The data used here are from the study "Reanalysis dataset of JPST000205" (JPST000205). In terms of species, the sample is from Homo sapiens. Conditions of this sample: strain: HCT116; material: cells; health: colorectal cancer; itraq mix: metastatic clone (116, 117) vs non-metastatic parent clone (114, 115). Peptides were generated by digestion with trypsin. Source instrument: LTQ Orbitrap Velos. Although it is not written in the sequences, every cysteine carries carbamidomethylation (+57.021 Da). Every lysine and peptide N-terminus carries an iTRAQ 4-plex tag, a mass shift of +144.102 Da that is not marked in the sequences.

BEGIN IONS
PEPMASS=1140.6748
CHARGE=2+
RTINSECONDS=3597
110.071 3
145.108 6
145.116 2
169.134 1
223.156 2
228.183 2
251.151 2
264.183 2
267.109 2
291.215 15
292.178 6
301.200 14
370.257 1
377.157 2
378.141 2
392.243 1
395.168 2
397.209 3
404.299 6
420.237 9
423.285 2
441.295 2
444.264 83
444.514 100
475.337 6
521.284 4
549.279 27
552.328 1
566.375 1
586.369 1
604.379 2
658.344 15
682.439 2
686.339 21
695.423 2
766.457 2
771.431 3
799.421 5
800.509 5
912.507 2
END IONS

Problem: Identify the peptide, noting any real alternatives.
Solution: {"FQEHIIQAPKPVEAIK": 0.99}

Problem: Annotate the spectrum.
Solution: [(110.071, "Imm-H"), (145.108, "tag ion"), (264.183, "a1"), (291.215, "y1"), (292.178, "b1"), (377.157, "int(QEH-H2O)"), (392.243, "a2"), (395.168, "int(QEH)"), (397.209, "int(PVEA)"), (404.299, "y2"), (420.237, "b2"), (441.295, "int(APK)"), (475.337, "y3"), (521.284, "a3"), (549.279, "b3"), (566.375, "int(PKPV)"), (586.369, "y4-H2O"), (604.379, "y4"), (658.344, "a4"), (686.339, "b4"), (695.423, "int(PKPVE)"), (766.457, "int(PKPVEA)"), (771.431, "a5"), (799.421, "b5"), (912.507, "b6")]